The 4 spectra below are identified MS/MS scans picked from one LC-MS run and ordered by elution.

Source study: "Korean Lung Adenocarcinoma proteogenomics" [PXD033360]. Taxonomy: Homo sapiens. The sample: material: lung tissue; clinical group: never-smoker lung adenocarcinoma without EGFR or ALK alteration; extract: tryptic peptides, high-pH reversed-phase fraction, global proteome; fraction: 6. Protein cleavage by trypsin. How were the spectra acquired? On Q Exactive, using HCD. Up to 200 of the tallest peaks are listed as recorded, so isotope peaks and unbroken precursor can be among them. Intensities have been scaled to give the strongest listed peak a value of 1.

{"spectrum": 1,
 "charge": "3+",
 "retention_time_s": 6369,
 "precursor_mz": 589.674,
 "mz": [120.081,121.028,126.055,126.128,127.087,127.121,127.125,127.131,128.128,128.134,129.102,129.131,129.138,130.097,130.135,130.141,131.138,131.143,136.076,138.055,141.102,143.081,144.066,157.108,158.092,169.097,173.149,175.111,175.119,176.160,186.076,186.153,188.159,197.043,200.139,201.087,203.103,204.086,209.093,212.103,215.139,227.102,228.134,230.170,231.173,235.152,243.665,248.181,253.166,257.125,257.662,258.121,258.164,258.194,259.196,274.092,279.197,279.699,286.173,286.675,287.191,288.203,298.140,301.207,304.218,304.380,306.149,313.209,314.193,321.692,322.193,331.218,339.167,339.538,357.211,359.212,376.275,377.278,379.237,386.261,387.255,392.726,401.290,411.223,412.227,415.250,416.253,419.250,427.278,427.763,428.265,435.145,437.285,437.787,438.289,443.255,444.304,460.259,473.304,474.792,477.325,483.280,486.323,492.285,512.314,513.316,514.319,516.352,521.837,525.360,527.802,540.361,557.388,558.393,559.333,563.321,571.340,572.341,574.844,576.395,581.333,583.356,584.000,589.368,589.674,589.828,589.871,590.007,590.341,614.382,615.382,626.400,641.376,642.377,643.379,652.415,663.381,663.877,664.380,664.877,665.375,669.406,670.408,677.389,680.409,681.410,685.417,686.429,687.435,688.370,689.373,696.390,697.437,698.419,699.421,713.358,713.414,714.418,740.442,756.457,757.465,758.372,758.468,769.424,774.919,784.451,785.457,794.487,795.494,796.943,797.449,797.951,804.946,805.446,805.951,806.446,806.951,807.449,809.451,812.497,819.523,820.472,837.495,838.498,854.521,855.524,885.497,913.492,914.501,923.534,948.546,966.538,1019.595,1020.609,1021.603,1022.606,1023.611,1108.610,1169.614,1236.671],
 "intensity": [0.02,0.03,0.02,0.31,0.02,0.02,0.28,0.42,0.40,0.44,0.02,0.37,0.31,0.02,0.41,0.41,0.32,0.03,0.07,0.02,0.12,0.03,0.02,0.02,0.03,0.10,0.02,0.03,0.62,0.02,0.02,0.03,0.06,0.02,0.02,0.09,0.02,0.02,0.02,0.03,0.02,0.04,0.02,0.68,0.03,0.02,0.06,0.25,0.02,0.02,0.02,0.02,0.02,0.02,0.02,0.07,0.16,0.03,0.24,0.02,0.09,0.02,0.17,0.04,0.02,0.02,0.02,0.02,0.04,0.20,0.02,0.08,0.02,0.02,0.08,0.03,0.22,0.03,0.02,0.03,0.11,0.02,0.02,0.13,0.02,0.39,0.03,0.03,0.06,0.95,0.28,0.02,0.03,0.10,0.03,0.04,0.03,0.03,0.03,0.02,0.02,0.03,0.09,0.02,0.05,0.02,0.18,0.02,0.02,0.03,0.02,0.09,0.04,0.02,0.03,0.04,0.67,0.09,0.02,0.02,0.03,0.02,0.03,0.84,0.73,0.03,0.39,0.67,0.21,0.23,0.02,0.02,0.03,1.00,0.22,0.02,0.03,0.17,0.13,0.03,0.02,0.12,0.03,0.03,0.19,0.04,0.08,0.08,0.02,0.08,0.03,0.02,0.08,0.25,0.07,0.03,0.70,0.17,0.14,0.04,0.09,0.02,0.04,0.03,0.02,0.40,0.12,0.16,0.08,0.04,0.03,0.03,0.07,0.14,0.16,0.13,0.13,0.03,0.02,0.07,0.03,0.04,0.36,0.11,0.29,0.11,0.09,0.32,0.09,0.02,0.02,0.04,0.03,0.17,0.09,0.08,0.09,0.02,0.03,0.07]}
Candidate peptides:
- [+229.1629]-GQVGAAAEPAELIRR (99%)
What each peak is:
642.377 → b5
427.763 → y7 2+
589.674 → precursor 3+
713.414 → b6
230.170 → intact tag
571.340 → b4
590.007 → precursor 3+ iso1
175.119 → y1
128.134 → reporter ion
127.131 → reporter ion
130.141 → reporter ion
130.135 → reporter ion
784.451 → b7
128.128 → reporter ion
415.250 → b2
129.131 → reporter ion
837.495 → y7-NH3
131.138 → reporter ion
913.492 → b8
129.138 → reporter ion
126.128 → reporter ion
854.521 → y7
127.125 → reporter ion
428.265 → y7 2+ iso1
614.382 → a5
643.379 → b5 iso1
590.341 → precursor 3+ iso2
680.409 → PAELIR internal
514.319 → b3
714.418 → b6 iso1
298.140 → AEP internal
279.197 → y4 2+
740.442 → y6-NH3
411.223 → PAEL internal
785.457 → b7 iso1
141.102 → PA-CO internal
669.406 → y5-NH3
387.255 → a2
838.498 → y7-NH3 iso1
855.524 → y7 iso1
169.097 → PA internal
757.465 → y6
201.087 → AE internal
540.361 → y4-NH3
486.323 → a3
572.341 → b4 iso1
914.501 → b8 iso1
287.191 → b1
885.497 → a8
685.417 → a6
686.429 → y5
331.218 → y2
1236.671 → y12-NH3
427.278 → y3-NH3
966.538 → y8-NH3
563.321 → y10 2+
557.388 → y4
796.943 → b14 2+
227.102 → EP internal
314.193 → y2-NH3
756.457 → a7
681.410 → PAELIR internal iso1
758.468 → y6 iso1
670.408 → y5-NH3 iso1
419.250 → y7-NH3 2+
143.081 → AA internal
416.253 → b2 iso1
444.304 → y3
797.449 → b14 2+ iso1
279.699 → y4 2+ iso1
158.092 → y1-NH3
797.951 → b14 2+ iso2
584.000 → precursor-NH3 3+
483.280 → y8-H2O 2+
231.173 → intact tag iso1
131.143 → reporter ion
157.108 → y1-H2O
527.802 → y9 2+
615.382 → a5 iso1
687.435 → y5 iso1
228.134 → QV internal
1108.610 → y10-NH3
200.139 → QV-CO internal
412.227 → PAEL internal iso1
492.285 → y8 2+
696.390 → b6-NH3
558.393 → y4 iso1
209.093 → EP-H2O internal
313.209 → y2-H2O
259.196 → a1
379.237 → y6 2+
127.121 → reporter ion

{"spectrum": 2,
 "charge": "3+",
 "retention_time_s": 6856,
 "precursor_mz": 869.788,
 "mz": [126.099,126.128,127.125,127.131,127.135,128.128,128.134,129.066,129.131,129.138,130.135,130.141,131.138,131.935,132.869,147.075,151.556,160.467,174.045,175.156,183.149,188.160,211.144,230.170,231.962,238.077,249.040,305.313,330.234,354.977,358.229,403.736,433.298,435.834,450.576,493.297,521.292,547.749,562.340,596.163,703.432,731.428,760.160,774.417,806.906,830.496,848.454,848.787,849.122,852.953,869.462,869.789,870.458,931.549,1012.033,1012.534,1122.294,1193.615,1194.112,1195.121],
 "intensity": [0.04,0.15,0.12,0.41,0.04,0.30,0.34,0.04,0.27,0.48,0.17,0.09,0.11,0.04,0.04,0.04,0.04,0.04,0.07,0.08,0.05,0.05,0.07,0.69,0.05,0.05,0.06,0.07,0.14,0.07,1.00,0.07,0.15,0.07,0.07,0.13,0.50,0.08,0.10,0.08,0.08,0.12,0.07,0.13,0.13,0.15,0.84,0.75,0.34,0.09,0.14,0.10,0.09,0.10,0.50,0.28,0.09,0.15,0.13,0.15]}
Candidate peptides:
- [+229.1629]-QYPLVTPNEERNVM[+15.9949]EEGK[+229.1629] (90%)
What each peak is:
358.229 → b1
848.454 → precursor-CH4SO 3+
848.787 → precursor-CH4SO 3+ iso1
230.170 → intact tag
521.292 → b2
129.138 → reporter ion
127.131 → reporter ion
128.134 → reporter ion
849.122 → precursor-CH4SO 3+ iso2
128.128 → reporter ion
129.131 → reporter ion
130.135 → reporter ion
126.128 → reporter ion
830.496 → b5
433.298 → y2
330.234 → a1
493.297 → a2
774.417 → y5-CH4SO
127.125 → reporter ion
731.428 → b4
131.138 → reporter ion
869.789 → precursor 3+
931.549 → b6
562.340 → y3
130.141 → reporter ion
703.432 → a4
127.135 → reporter ion

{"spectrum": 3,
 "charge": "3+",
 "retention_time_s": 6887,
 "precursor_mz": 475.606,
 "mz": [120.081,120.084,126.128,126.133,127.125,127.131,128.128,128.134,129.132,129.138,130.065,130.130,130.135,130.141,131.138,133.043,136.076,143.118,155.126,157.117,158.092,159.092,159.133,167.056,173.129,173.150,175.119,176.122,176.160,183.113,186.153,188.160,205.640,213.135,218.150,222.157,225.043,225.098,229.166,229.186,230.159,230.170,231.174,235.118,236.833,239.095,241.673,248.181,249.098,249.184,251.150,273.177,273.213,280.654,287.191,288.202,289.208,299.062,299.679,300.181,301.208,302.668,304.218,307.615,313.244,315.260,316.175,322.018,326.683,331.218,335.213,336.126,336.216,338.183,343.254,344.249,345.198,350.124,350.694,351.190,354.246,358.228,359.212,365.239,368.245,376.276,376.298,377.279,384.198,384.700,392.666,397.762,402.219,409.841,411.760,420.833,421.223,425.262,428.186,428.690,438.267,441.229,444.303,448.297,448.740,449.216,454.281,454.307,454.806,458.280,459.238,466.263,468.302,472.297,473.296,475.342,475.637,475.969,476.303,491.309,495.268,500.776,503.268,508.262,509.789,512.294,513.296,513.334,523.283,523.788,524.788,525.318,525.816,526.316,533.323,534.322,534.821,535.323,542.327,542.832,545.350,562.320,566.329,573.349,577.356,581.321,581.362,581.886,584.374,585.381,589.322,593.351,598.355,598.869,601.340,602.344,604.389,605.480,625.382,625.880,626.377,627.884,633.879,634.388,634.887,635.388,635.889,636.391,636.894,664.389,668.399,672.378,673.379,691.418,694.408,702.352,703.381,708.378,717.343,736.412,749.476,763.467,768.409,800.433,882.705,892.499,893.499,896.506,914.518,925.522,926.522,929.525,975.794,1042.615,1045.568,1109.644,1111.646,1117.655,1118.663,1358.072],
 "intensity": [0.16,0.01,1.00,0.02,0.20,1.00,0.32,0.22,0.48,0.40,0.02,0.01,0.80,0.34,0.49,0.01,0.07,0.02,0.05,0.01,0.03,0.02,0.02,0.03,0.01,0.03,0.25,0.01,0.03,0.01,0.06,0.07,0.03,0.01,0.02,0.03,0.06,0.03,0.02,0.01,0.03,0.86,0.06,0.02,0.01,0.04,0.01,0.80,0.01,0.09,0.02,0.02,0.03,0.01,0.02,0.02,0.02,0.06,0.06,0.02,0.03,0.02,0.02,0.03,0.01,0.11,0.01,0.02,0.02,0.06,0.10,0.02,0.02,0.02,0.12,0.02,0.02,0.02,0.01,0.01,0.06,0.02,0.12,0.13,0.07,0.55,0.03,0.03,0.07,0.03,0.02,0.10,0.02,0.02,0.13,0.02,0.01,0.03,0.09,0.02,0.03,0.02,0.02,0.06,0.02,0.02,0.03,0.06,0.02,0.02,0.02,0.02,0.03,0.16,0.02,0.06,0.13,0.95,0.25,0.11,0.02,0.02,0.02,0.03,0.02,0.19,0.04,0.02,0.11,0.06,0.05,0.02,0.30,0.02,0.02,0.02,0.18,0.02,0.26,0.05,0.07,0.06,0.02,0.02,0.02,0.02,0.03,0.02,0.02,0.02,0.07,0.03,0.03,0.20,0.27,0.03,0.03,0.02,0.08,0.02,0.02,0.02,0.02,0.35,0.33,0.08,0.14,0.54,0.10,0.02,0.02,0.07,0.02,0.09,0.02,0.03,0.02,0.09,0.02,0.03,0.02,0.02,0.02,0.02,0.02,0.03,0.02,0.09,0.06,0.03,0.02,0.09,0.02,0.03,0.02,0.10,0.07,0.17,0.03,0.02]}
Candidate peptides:
- [+229.1629]-ELEAQLSHLR (99%)
What each peak is:
127.131 → reporter ion
126.128 → reporter ion
230.170 → intact tag
130.135 → reporter ion
131.138 → reporter ion
129.132 → reporter ion
129.138 → reporter ion
130.141 → reporter ion
128.128 → reporter ion
601.340 → b3
175.119 → y1
128.134 → reporter ion
127.125 → reporter ion
512.294 → y4
472.297 → b2
359.212 → b1
625.382 → y5
672.378 → b4
331.218 → a1
231.174 → intact tag iso1
513.296 → y4 iso1
602.344 → b3 iso1
425.262 → y3
736.412 → y6-NH3
158.092 → y1-NH3
126.133 → reporter ion
800.433 → b5
444.303 → a2
288.202 → y2
673.379 → b4 iso1
573.349 → a3
495.268 → y4-NH3
473.296 → b2 iso1
130.130 → reporter ion
176.122 → y1 iso1
213.135 → y3 2+

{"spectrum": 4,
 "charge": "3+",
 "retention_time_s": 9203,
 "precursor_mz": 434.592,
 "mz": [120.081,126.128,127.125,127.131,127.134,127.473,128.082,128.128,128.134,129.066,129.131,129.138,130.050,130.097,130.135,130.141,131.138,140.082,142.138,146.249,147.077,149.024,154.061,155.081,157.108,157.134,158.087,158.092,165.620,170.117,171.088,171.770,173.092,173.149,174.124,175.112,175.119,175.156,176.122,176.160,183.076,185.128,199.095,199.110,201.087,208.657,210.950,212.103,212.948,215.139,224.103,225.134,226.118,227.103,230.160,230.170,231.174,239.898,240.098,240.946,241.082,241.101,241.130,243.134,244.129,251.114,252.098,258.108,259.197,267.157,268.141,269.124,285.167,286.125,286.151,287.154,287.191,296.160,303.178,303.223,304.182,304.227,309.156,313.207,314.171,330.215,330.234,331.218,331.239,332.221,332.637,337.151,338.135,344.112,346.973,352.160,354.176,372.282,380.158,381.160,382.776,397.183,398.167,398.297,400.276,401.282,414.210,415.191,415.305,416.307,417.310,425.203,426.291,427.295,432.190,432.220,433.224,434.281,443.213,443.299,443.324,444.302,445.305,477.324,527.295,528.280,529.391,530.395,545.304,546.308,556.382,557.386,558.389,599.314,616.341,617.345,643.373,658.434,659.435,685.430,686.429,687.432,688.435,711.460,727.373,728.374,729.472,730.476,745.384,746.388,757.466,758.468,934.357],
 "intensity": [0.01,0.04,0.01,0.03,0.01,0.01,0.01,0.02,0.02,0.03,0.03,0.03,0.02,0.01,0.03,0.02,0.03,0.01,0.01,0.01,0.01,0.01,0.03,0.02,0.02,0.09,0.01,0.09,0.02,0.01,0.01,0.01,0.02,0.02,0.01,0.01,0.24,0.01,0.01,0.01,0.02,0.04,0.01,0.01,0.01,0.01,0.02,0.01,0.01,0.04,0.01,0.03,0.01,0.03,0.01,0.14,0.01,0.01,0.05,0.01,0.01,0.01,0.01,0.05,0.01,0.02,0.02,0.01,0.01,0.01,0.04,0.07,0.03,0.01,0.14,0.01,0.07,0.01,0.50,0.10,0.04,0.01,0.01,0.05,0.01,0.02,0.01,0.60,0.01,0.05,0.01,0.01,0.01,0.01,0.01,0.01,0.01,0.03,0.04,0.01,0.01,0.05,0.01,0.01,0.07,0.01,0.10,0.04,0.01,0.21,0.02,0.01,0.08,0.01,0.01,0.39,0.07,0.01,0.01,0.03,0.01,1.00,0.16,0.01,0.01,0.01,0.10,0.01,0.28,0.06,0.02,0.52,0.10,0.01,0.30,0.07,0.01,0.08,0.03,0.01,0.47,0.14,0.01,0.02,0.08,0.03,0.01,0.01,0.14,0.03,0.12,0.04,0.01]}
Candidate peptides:
- [+229.1629]-TLLEALEQR (99%)
What each peak is:
444.302 → b2
331.218 → b1
557.386 → b3
303.178 → y2
686.429 → b4
432.220 → y3
616.341 → y5
545.304 → y4
175.119 → y1
416.307 → a2
445.305 → b2 iso1
230.170 → intact tag
286.151 → y2-NH3
687.432 → b4 iso1
745.384 → y6
757.466 → b5
558.389 → b3 iso1
529.391 → a3
303.223 → a1
414.210 → y3-H2O
158.092 → y1-NH3
157.134 → AL-CO internal
426.291 → b2-H2O
658.434 → a4
727.373 → y6-H2O
617.345 → y5 iso1
433.224 → y3 iso1
546.308 → y4 iso1
332.221 → b1 iso1
240.098 → EQ-H2O internal
243.134 → LE internal
304.182 → y2 iso1
758.468 → b5 iso1
415.191 → y3-NH3
215.139 → LE-CO internal
126.128 → reporter ion
185.128 → AL internal
127.131 → reporter ion
746.388 → y6 iso1
130.135 → reporter ion
129.131 → reporter ion
285.167 → y2-H2O
728.374 → y6-H2O iso1
129.138 → reporter ion
131.138 → reporter ion
659.435 → a4 iso1
173.092 → EA-CO internal
128.128 → reporter ion
417.310 → a2 iso1
130.141 → reporter ion
157.108 → y1-H2O
128.134 → reporter ion
183.076 → EA-H2O internal
599.314 → y5-NH3
258.108 → EQ internal
427.295 → b2-H2O iso1
528.280 → y4-NH3
530.395 → a3 iso1
201.087 → EA internal
729.472 → a5
314.171 → LEA internal
730.476 → a5 iso1
304.227 → a1 iso1
296.160 → LEA-H2O internal
527.295 → y4-H2O
241.101 → EQ-H2O internal iso1
231.174 → intact tag iso1
287.154 → y2-NH3 iso1
688.435 → b4 iso2
443.213 → EALE internal
127.125 → reporter ion
176.122 → y1 iso1
127.134 → reporter ion